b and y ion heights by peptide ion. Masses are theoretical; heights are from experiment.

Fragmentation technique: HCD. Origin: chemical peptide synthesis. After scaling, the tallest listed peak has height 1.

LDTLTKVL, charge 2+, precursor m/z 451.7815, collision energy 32
132.102=0.310 [y1]
229.118=1.000 [b2]
231.170=0.100 [y2]
330.166=0.450 [b3]
359.265=0.460 [y3]
386.234=0.210 [b7 2+]
460.313=0.600 [y4]
573.397=0.210 [y5]
672.393=0.060 [b6]
674.445=0.440 [y6]
771.461=0.350 [b7]
789.472=0.390 [y7]

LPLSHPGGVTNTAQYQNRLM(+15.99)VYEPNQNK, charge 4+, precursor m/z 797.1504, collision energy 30
147.113=0.200 [y1]
211.144=0.200 [b2]
261.156=0.200 [y2]
389.214=0.044 [y3]
480.269=0.044 [b10 2+]
503.257=0.022 [y4]
537.291=0.111 [b11 2+]
548.319=0.200 [b5]
587.814=0.089 [b12 2+]
600.310=1.000 [y5]
729.353=0.244 [y6]
761.378=0.289 [y12 2+]
825.407=0.200 [y13 2+]
858.483=0.222 [b9]
892.416=0.178 [y7]
906.939=0.400 [y14 2+]
970.968=0.244 [y15 2+]
992.486=0.044 [y26 3+]
1006.486=0.222 [y16 2+]
1073.574=0.200 [b11]
1245.659=0.044 [b13]

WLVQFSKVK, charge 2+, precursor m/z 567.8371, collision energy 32
147.113=0.170 [y1]
246.181=0.070 [y2]
300.171=0.620 [b2]
368.721=0.020 [y6 2+]
374.276=0.060 [y3]
399.239=0.080 [b3]
418.255=0.080 [y7 2+]
461.308=0.120 [y4]
474.797=0.060 [y8 2+]
527.298=0.020 [b4]
608.377=0.280 [y5]
674.366=0.010 [b5]
736.435=0.380 [y6]
835.504=1.000 [y7]
889.493=0.020 [b7]
948.588=0.260 [y8]
988.561=0.040 [b8]